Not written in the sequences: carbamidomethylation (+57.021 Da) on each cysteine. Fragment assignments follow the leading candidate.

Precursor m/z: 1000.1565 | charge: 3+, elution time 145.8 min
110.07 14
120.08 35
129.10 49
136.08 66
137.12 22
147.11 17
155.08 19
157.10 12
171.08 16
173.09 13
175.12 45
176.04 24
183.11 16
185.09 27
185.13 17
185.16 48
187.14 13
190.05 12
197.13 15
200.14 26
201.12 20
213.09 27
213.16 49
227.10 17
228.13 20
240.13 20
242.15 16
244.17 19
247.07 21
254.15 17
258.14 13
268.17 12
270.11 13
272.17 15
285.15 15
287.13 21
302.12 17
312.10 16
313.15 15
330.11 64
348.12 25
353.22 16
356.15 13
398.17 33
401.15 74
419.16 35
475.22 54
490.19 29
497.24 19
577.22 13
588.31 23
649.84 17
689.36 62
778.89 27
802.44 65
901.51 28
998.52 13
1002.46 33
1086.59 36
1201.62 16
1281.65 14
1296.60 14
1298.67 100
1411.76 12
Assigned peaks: 175.12: y1 +R, 475.22: y4 +GNE, 588.31: y5 +I, 689.36: y6 +T, 802.44: y7 +I, 901.51: y8 +V, 1086.59: y10 +GQ, 1201.62: y11 +D, 1298.67: y12 +P, 649.84: y12^2, 1411.76: y13 +L, 287.13: y2-NH3, 1281.65: y12-NH3, 155.08: b2-CH4SO, 302.12: b3-H2O, 240.13: internal VAS-H2O, 258.14: internal VAS, 270.11: internal PDG, 285.15: internal GQV, 398.17: internal PDGQ, 497.24: internal PDGQV, 136.08: imm(Y)
Proposed peptides: {"M[Oxidation]ATVASSSSLEKSYELPDGQVITIGNER": 0.90}
Molecular formula: C126H208N34O48S; Precursor mass error: -4.1 ppm; Share of listed intensity explained: 42%; Organism: Homo sapiens

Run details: Biological source: Homo sapiens. Sample details: material: breast tumour tissue (FFPE) spiked with super-SILAC mix. Precursor fragmentation: HCD.